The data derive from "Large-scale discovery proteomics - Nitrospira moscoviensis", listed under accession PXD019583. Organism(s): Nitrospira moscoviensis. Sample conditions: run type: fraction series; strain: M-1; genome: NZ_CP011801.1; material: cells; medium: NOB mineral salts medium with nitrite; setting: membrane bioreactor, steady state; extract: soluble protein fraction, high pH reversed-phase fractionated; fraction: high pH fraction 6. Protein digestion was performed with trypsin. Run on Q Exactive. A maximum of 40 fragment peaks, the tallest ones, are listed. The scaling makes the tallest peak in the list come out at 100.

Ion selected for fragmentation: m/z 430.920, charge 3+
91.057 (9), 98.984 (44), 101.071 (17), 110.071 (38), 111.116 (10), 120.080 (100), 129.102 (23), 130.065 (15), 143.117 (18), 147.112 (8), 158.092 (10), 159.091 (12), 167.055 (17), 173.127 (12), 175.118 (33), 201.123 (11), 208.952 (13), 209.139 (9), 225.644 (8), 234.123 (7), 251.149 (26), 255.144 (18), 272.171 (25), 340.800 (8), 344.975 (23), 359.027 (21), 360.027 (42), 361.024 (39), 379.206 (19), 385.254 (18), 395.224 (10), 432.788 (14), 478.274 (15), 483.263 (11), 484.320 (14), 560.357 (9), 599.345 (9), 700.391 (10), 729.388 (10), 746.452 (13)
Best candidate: LHQVLTDVLPR - secure
Chemical formula: C58H99N17O16
Share of listed intensity explained: 33%
Bonds covered: 9 of 10
From protein: Peptidase C14 caspase domain-containing protein (NITMOv2_3180, A0A0K2GFF4)
Protein's organism: Nitrospira moscoviensis
Observed mass: 1289.738 Da
Matched peaks: 175.118 [y_1]; 272.171 [y_2]; 385.254 [y_3]; 484.320 [y_4]; 599.345 [y_5]; 700.391 [y_6]; 251.149 [b_2]; 379.206 [b_3]; 478.274 [b_4]; 158.092 [y_1-NH3]; 255.144 [y_2-NH3]; 101.071 [imm. Q]; 110.071 [imm. H]